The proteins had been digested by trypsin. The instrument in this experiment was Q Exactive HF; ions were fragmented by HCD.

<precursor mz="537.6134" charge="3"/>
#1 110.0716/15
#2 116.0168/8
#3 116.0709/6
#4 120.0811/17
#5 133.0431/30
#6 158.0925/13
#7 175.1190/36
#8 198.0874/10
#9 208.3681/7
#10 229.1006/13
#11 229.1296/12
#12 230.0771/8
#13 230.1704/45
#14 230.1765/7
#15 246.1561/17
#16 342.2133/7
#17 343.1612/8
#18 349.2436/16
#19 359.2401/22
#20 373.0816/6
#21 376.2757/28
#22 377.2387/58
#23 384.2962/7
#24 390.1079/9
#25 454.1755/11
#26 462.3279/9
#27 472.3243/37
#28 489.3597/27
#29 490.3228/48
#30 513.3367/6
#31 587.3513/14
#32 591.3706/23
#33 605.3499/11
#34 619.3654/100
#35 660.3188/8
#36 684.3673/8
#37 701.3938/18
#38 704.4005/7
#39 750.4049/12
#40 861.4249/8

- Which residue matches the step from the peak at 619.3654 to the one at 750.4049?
  The gap amounts to 131.0395; the matching residue is methionine (M) at residue mass 131.0405.

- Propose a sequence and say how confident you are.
    [+229.1629]-FLEMC[+57.0215]NDLLAR (near certain, 99%)

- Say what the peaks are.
  - 120.0811: F immonium
- 133.0431: C(cam) immonium
- 158.0925: y1-17
- 175.1190: y1
- 229.1296: y2-17
- 230.0771: int ND
- 230.1704: whole tag
- 246.1561: y2
- 342.2133: y3-17
- 343.1612: int NDL
- 349.2436: a1
- 359.2401: y3
- 377.2387: b1
- 390.1079: int C[+57.0215]ND
- 462.3279: a2
- 472.3243: y4
- 490.3228: b2
- 587.3513: y5
- 591.3706: a3
- 619.3654: b3
- 684.3673: y6-17
- 701.3938: y6
- 750.4049: b4
- 861.4249: y7

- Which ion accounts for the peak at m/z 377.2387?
  At m/z 377.2387: b1, corresponding to the first residue (F), charge 1+.

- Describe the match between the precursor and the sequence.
  m/z calculated: 537.6126. Resulting error: +1.5 ppm.

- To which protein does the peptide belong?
  Heat shock 70 kDa protein 4 (HSPA4, P34932), residues 306 to 316.

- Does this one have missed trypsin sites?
  None.